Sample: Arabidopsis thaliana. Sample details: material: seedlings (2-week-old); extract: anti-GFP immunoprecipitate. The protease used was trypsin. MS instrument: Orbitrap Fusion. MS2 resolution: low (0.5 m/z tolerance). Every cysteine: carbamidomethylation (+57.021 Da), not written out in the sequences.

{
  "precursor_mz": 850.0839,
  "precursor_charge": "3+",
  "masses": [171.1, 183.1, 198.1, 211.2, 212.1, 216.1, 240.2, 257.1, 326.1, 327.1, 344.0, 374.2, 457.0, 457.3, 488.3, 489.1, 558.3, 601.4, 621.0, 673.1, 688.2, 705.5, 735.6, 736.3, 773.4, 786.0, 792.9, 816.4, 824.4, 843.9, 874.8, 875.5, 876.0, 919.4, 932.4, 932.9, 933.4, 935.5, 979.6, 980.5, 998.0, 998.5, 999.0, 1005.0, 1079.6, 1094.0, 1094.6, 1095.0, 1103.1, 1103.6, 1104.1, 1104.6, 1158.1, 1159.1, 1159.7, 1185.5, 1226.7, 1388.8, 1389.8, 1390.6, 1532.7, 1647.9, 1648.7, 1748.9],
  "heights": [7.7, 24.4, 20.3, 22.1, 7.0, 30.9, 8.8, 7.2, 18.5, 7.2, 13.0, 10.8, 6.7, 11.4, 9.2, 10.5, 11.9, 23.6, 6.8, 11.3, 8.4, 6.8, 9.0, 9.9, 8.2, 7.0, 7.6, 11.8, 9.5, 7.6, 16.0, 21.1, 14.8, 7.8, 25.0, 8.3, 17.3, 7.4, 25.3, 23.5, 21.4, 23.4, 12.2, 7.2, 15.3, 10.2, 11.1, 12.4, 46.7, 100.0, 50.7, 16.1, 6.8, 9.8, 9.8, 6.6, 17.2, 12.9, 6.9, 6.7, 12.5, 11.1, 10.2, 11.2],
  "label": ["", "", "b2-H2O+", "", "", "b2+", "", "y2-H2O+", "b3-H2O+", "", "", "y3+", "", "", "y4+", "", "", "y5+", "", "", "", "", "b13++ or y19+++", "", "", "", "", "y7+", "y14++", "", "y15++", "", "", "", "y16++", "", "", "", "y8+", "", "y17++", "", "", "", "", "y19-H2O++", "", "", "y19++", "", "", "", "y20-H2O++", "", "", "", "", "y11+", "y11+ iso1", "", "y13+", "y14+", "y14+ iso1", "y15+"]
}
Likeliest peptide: NTQPIMN[+0.9840]TN[+0.9840]GSYFVYSKLNVQK
How sure: probable
Close rivals: -
Mods: deamidation on N7 and deamidation on N9; Molecular formula: C113H174N28O37S; Monoisotopic mass: 2547.2315 Da; Precursor mass error: -0.7 ppm; Bond coverage: 13 of 21; Order not shown by the fragments: N1-T2, P4-I5, G10-S11, Y12-V14, S16-K17, V20-K22